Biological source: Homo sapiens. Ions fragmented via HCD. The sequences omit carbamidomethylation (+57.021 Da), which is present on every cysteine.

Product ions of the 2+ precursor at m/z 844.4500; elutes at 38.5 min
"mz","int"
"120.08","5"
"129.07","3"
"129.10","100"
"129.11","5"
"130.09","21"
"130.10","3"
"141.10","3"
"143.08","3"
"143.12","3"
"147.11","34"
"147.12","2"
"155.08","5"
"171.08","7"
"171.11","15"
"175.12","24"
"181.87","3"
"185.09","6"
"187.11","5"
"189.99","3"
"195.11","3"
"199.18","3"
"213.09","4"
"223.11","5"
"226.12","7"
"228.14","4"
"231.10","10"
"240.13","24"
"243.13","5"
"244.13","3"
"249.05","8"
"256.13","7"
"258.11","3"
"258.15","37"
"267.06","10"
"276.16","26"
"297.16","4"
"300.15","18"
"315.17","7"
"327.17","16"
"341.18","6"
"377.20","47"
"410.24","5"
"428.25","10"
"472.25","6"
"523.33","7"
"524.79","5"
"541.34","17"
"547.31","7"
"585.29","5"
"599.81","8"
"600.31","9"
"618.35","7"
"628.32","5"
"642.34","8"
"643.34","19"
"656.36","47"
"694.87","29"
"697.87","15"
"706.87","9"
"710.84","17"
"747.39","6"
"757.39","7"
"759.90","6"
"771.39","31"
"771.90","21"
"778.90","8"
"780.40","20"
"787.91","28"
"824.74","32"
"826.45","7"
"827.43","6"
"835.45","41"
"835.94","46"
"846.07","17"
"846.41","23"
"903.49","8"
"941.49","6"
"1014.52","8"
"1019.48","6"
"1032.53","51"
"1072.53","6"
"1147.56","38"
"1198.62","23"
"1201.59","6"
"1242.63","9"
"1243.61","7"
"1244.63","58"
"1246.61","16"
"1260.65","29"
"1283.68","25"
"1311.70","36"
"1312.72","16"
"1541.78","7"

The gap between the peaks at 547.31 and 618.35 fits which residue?
With a residue mass of 71.04, alanine (A) matches the gap of 71.04.

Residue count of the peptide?
The peptide has 15 residues.

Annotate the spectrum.
int(AG) (129.07), y1-H2O (129.10), R immonium (129.11), y1-NH3 (130.09), a2 (143.12), y1 (147.11), b2 (171.11), int(TE-H2O) (213.09), int(TE) (231.10), int(EAG) (258.11), y2-H2O (258.15), y2 (276.16), int(GEK-H2O) (297.16), b3 (300.15), int(GEK) (315.17), y3 (377.20), b4-H2O (410.24), b4 (428.25), b5-H2O (523.33), b5 (541.34), y5 (547.31), b11++ (599.81), b11++ isotope (600.31), y6 (618.35), b6 (656.36), y12++ (694.87), b13-H2O++ (697.87), b13++ (706.87), y7 (747.39), b14++ (771.39), y14-H2O++ (778.90), y14++ (787.91), p-H2O++ (835.45), p-NH3++ (835.94), y8 (903.49), b8 (941.49), y9-H2O (1014.52), y9 (1032.53), y10 (1147.56), b11 (1198.62), y11-H2O (1242.63), y11-NH3 (1243.61), y11 (1260.65), b12 (1311.70), b14 (1541.78)

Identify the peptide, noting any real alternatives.
IGEKLDEREAGITEK - 99%

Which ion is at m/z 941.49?
m/z: 941.49 | Ion: b8 | Description: the first 8 residues (IGEKLDER), charge 1+